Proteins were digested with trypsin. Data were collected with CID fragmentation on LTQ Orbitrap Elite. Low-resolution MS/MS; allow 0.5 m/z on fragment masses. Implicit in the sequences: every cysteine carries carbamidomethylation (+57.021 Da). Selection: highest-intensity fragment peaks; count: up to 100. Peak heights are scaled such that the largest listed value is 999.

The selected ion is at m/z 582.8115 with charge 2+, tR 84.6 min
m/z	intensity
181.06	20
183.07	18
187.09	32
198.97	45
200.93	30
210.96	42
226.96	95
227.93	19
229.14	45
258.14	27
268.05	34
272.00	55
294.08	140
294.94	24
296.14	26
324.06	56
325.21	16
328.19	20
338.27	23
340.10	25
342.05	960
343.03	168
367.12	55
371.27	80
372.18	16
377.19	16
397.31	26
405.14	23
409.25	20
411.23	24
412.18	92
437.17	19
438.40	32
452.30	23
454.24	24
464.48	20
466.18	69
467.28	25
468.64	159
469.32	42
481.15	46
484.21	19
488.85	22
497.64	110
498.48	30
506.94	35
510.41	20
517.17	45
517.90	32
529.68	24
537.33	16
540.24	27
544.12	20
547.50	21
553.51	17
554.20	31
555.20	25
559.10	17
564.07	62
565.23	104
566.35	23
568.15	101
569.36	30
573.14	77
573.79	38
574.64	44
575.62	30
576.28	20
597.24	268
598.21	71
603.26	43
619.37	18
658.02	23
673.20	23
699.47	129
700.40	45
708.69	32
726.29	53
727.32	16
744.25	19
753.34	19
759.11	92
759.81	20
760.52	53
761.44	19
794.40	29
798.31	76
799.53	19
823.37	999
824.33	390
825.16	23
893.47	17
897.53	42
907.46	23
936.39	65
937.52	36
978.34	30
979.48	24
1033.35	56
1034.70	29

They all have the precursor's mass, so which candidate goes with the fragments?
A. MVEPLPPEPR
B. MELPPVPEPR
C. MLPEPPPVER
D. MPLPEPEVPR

MPLPEPEVPR (D). b and y ions matched to peaks: 7 for A, 8 for B, 7 for C and 15 for D.

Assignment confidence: 99%
Ion assignments:
ion	m/z
y2	272.00
y3	371.27
y5	597.24
y6	726.29
y7	823.37
y7 2+	412.18
y8	936.39
y8 2+	468.64
b3	342.05
b5	568.15
b7	794.40
b2-H2O	210.96
b3-H2O	324.06
a2	200.93
y3 13C	372.18
y5 13C	598.21
y6 13C	727.32
y7 13C	824.33
y8 13C	937.52